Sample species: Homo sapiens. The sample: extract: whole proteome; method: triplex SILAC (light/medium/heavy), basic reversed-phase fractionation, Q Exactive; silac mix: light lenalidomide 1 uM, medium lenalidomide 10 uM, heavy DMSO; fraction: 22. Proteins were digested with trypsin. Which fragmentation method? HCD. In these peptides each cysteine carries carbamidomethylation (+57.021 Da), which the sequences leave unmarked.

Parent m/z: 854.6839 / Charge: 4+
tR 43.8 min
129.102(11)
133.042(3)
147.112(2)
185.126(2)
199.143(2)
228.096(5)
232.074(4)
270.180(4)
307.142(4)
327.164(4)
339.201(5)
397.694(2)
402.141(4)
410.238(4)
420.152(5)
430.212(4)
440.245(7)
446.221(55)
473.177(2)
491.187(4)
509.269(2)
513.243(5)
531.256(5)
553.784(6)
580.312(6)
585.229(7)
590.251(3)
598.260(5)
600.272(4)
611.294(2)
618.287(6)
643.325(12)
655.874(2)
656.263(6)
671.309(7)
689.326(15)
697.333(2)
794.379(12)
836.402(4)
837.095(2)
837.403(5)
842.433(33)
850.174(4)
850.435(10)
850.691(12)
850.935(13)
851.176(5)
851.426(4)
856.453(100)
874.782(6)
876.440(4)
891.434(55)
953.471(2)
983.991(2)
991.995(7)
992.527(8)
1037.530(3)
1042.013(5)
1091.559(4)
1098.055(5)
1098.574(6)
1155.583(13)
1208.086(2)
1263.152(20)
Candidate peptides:
- ASSVVVSGTPIRRPMGQMKPDDSKPPVYGACK, 90%
Formula: C146H243N43O45S3
Matched intensity: 51%
Cleavages seen: 9 of 31
Order not shown by the fragments: A1-R13, P14-D21, S23-K24, Y28-A30
Identified fragments: 129.102 (y1-H2O) | 133.042 (immonium C(cam)) | 147.112 (y1) | 199.143 (internal-VV) | 228.096 (b3-H2O) | 232.074 (internal-AC) | 307.142 (y2) | 327.164 (b4-H2O) | 397.694 (y7++) | 410.238 (internal-SKPP) | 446.221 (y8++) | 553.784 (y10++) | 598.260 (y5) | 611.294 (y11++) | 655.874 (b13++) | 697.333 (y6) | 794.379 (y7) | 842.433 (b24+++) | 850.174 (precursor-H2O++++) | 850.435 (precursor-NH3++++) | 850.691 (precursor-NH3++++ iso1) | 850.935 (precursor-NH3++++ iso2) | 874.782 (b25+++) | 891.434 (y8) | 1098.055 (b21++) | 1155.583 (b22++) | 1263.152 (b24++)